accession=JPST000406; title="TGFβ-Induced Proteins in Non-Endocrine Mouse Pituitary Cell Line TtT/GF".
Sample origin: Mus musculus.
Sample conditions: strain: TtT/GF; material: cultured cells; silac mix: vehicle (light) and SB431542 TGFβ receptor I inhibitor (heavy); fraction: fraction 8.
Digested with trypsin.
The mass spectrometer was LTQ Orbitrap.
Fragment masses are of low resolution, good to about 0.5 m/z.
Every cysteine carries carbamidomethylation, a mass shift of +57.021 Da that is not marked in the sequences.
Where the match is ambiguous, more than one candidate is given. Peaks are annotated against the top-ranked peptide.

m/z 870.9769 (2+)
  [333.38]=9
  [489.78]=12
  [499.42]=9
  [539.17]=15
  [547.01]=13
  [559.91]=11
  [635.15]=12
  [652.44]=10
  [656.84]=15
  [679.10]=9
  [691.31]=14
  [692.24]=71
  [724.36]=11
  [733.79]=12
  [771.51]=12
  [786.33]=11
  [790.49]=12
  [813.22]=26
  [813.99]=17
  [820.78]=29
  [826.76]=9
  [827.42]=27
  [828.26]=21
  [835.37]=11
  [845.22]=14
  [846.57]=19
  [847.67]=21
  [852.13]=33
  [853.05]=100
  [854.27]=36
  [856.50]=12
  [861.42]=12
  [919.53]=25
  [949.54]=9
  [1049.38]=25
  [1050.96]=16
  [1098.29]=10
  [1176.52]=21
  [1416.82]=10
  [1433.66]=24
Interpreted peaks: 547.01 b6-18, 692.24 y6, 835.37 a9, 845.22 b9-18, 949.54 y8, 1049.38 b10, 1176.52 y10, 1433.66 y13
Interpretation: GHIASVLNAWPEDVVK[Label:13C(6)]
Reliability: 0.75
Neutral mass: 1739.939 Da